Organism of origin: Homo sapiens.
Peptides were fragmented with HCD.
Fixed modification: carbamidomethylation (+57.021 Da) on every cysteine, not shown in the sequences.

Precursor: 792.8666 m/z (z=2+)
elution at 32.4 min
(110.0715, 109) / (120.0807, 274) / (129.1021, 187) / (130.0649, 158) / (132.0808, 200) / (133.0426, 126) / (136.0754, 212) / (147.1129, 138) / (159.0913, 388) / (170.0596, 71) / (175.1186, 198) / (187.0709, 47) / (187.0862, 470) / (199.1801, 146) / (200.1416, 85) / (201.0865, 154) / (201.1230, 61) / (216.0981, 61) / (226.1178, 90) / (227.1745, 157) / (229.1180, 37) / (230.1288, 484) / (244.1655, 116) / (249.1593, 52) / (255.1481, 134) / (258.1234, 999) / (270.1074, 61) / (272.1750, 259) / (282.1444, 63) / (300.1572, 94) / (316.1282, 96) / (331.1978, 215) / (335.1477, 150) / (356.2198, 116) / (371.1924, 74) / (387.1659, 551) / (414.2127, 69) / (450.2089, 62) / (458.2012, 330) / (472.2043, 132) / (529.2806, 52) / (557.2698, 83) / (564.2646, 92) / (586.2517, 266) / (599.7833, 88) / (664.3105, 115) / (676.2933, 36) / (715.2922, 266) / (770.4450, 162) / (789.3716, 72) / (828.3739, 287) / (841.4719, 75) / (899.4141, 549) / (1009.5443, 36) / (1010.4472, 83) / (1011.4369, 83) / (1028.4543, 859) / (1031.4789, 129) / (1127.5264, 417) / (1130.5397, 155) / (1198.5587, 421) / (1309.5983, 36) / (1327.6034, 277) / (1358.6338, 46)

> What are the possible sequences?
AWEAVEALENHCR
Confidence in the match: 99%

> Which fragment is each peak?
ion	m/z
b2	258.1234
y8	1028.4543
b3	387.1659
y7	899.4141
a2	230.1288
y10	1198.5587
y9	1127.5264
immonium W	159.0913
b4	458.2012
y6	828.3739
y11	1327.6034
y5	715.2922
y4	586.2517
y1	175.1186
int(EA)	201.0865
y2	335.1477
y3	472.2043
immonium C(cam)	133.0426
y11^2	664.3105
immonium H	110.0715
int(WE)	316.1282
y9^2	564.2646
y10^2	599.7833
y8-NH3	1011.4369
y8-H2O	1010.4472
b5	557.2698
int(AVEA)	371.1924
y7^2	450.2089
int(VE-CO)	201.1230
int(VE)	229.1180
y11-H2O	1309.5983

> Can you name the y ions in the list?
y1, y2, y3, y4, y5, y6, y7, y8, y9, y10 and y11.

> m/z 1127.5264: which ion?
m/z 1127.5264 represents y9, namely the last 9 residues (VEALENHCR), charge 1+.

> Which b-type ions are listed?
b2, b3, b4 and b5.